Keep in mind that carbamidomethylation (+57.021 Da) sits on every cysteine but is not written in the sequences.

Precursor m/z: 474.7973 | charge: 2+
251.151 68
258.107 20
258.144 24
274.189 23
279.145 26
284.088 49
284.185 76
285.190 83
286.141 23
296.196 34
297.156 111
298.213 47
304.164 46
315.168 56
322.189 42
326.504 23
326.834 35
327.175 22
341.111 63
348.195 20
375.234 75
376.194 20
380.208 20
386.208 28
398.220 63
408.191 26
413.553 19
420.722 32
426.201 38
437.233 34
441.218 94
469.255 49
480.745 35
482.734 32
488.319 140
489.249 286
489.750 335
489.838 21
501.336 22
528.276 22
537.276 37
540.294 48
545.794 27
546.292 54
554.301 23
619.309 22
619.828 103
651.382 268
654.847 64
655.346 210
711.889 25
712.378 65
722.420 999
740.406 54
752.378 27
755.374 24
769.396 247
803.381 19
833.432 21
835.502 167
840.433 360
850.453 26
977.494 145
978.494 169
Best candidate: LLAYLTVR
Chance of being right: 99%
Modifications: none
Formula: C45H77N11O11
Monoisotopic mass: 947.5804 Da
Precursor error: -0.4 ppm
Explained intensity: 31%
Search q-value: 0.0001
Protein match: Uncharacterized protein (BHS09_02910, A0AAE6FVQ0)
Protein's organism: Myxococcus xanthus
Measured neutral mass: 947.580 Da
Residues the ladder does not order: V7-R8
Explained peaks: y2 (274.19), b3 (298.21), y3 (375.23), y4 (488.32), y5 (651.38), y6 (722.42), y7 (835.50)
Further peaks fit a co-eluting peptide: LQGDGLAFIHAGGTLHER/4 at m/z 473.75, with y2 (304.16), y3 (441.22), y4 (554.30), y6 (712.38), y7 (769.40), y8 (840.43), y9 (977.49)

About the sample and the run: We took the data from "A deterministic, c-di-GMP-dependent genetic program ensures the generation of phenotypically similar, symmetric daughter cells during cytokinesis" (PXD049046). The sample material stems from Myxococcus xanthus. Sample conditions: material: cells; treatment: biotin 100 µM and cephalexin 35 µg/ml; time: 4 h; medium: 1% CTT liquid medium; extract: streptavidin enrichment of biotinylated proteins, on-bead tryptic digest. Protease: trypsin. Instrument: Orbitrap Exploris 480; fragmentation: HCD.